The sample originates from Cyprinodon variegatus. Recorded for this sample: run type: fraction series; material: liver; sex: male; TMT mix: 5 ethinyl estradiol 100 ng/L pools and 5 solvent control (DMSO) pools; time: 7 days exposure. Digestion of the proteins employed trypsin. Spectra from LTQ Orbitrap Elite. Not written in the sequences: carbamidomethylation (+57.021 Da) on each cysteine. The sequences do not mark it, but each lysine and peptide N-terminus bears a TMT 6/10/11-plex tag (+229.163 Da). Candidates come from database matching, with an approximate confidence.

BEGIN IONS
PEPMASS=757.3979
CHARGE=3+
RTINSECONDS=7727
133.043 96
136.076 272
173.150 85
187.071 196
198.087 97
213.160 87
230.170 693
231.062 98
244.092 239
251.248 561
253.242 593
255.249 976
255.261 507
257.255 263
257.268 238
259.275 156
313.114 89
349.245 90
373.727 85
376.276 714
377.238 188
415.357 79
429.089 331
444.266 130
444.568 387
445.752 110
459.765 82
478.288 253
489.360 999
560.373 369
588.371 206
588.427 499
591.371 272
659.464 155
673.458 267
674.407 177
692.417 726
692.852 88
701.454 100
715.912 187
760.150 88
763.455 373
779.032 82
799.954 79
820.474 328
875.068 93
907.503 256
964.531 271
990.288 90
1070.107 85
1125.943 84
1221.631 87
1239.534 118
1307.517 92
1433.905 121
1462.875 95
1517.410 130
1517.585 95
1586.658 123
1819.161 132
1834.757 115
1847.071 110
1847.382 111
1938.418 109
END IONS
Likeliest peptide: FTITAGSGEGADDCAVLK 99%
Chemical formula: C92[13C]8H162N22[15N]2O33S
Calculated monoisotopic mass: 2269.1666 Da
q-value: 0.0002
Protein's organism: Cyprinodon variegatus
Peak annotations: 133.04 (immonium C(cam)), 230.17 (tag ion), 244.09 (int(GEG)), 349.25 (a1), 376.28 (y1), 377.24 (b1), 478.29 (b2), 489.36 (y2), 588.43 (y3), 591.37 (b3), 659.46 (y4), 674.41 (b4-H2O), 692.42 (b4), 763.46 (b5), 820.47 (b6), 907.50 (b7), 964.53 (b8), 1221.63 (b11)